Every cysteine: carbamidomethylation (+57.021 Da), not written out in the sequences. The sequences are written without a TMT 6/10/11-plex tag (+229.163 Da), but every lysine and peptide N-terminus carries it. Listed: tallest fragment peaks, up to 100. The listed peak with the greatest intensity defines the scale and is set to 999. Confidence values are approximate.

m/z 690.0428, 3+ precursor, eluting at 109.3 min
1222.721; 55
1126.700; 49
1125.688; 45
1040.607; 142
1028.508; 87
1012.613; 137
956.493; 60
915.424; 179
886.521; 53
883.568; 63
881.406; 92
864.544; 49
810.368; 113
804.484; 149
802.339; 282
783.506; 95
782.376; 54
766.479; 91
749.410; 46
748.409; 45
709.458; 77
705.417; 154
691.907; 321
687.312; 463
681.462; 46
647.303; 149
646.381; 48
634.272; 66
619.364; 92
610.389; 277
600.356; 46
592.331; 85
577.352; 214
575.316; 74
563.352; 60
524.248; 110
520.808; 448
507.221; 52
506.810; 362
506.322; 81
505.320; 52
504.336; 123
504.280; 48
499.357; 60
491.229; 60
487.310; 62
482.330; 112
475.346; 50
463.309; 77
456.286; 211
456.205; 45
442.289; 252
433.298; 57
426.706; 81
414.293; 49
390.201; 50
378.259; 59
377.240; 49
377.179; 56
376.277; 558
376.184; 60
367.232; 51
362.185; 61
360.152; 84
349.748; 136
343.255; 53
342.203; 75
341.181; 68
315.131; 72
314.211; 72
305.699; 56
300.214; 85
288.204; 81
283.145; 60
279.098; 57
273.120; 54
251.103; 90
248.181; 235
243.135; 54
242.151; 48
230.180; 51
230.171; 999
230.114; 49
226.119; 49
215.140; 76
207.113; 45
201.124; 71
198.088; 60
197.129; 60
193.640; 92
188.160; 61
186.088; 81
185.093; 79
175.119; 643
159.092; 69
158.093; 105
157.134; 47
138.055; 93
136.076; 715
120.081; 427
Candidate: RLQVGQELIDYFSDR
P(correct): 0.99
PTMs: only the fixed ones; Molecular formula: C89[13C]4H147N24[15N]O28; Error: +5.5 ppm; Organism: Mus musculus
Fragment annotation:
120.08: immonium F
136.08: immonium Y
158.09: y(1)-NH3
175.12: y(1)
186.09: int GQ
193.64: b(1)^2
215.14: int EL-CO
230.17: whole tag
242.15: int LQ
243.14: int EL
251.10: int DY-CO
273.12: y(2)-NH3
279.10: int DY
305.70: b(3)-NH3^2
314.21: b(3)^2
315.13: int GQE
342.20: int LID
360.15: y(3)-NH3
377.18: y(3)
456.29: b(6)^2
482.33: b(2)-NH3
499.36: b(2)
507.22: y(4)-NH3
520.81: b(7)^2
524.25: y(4)
577.35: b(8)^2
610.39: b(3)-NH3
687.31: y(5)
709.46: b(4)-NH3
766.48: b(5)-NH3
783.51: b(5)
802.34: y(6)
915.42: y(7)
1012.61: a(7)
1028.51: y(8)
1040.61: b(7)
Likely also present: FQSIVIGCALEDQK [z=3] - y(1) 376.28, y(2) 504.34, b(3) 592.33, y(3) 619.36, b(4) 705.42, y(4) 748.41, b(5) 804.48

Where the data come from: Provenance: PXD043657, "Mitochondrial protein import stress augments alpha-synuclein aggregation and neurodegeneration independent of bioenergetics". Sampled organism(s): Mus musculus. Conditions of this sample: material: spinal cord, Triton X-100 insoluble fraction; extract: 0.5% Triton X-100 insoluble fraction. Digestion of the proteins employed trypsin. Recorded on Orbitrap Fusion Lumos.